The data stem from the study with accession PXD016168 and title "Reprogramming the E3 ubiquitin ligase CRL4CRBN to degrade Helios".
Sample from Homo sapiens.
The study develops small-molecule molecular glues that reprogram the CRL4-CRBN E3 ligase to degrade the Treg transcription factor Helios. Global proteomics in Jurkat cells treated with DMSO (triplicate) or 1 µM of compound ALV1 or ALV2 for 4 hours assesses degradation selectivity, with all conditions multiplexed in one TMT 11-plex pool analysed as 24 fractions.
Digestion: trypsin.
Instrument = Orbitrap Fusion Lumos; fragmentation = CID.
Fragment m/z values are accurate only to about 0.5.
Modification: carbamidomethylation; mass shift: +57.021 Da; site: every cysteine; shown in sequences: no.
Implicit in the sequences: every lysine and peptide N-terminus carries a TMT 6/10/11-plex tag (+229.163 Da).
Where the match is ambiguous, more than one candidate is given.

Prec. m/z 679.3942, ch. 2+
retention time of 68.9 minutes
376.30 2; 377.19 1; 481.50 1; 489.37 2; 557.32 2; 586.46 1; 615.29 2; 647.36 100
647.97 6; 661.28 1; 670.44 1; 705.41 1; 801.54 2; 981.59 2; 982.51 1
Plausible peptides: {"M[+15.9949]YISELK": 0.90}
PTMs: oxidation on M1
Formula: C56[13C]8H106N10[15N]2O17S
Monoisotopic mass: 1356.7729 Da
Precursor mass error: +0.7 ppm
Matched intensity: 3%
Source protein: Microtubule-actin cross-linking factor 1, isoforms 1/2/3/4/5 (MACF1, Q9UPN3)
Species: Homo sapiens
Neutral mass: 1356.774 Da
Residues whose order the peaks leave open: M1-E5
Annotation: 376.30 = y1, 489.37 = y2